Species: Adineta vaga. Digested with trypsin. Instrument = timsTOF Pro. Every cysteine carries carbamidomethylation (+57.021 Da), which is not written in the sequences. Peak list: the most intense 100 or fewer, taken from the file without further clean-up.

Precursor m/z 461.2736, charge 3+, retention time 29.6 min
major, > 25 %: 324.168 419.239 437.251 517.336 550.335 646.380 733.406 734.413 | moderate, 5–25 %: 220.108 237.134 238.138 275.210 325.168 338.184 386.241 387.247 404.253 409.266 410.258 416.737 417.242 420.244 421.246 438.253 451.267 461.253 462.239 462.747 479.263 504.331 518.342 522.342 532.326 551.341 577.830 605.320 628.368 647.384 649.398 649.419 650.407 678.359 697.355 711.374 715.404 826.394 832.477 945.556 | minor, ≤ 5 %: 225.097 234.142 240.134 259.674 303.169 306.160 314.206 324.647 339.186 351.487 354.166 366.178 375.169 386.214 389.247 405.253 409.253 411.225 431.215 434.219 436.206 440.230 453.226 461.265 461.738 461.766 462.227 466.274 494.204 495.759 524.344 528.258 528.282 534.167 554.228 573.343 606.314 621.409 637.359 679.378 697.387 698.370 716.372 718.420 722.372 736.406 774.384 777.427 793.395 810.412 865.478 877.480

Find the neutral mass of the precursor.
The m/z less the proton mass (1.00728), all multiplied by 3, is 1380.799 Da.

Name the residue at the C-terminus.
K, lysine.

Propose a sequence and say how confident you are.
VHSLLVSELEKK
Certainty: 0.99

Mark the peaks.
internal HS = 225.10; b2 = 237.13; y2 = 275.21; b3-H2O = 306.16; internal SLL = 314.21; b3 = 324.17; b3 iso1 = 325.17; internal HSL = 338.18; internal HSL iso1 = 339.19; y3-H2O = 386.24; y3-H2O iso1 = 387.25; y3 = 404.25; y3 iso1 = 405.25; a4 = 409.25; y7²⁺ = 416.74; y7²⁺ iso1 = 417.24; b4-H2O = 419.24; b4-H2O iso1 = 420.24; b4 = 437.25; b4 iso1 = 438.25; internal HSLL = 451.27; y4 = 517.34; y4 iso1 = 518.34; a5 = 522.34; b5-H2O = 532.33; b5 = 550.34; b5 iso1 = 551.34; y10²⁺ = 573.34; a6 = 621.41; y5-H2O = 628.37; y5 = 646.38; y5 iso1 = 647.38; b6 = 649.40; y6-H2O = 715.40; y6-NH3 = 716.37; b7-H2O = 718.42; y6 = 733.41; y6 iso1 = 734.41; y7 = 832.48; b8 = 865.48; y8 = 945.56

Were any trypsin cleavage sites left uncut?
Cleavage was missed after K11, for a total of 1.

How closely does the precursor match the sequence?
Referenced to the computed m/z of 461.2732, the error is +0.9 ppm.

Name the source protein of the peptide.
40S ribosomal protein S7 (EDS130_LOCUS14143, A0A814FSQ2, Adineta ricciae), residues 121 to 132; number of other genes with the same peptide: 7.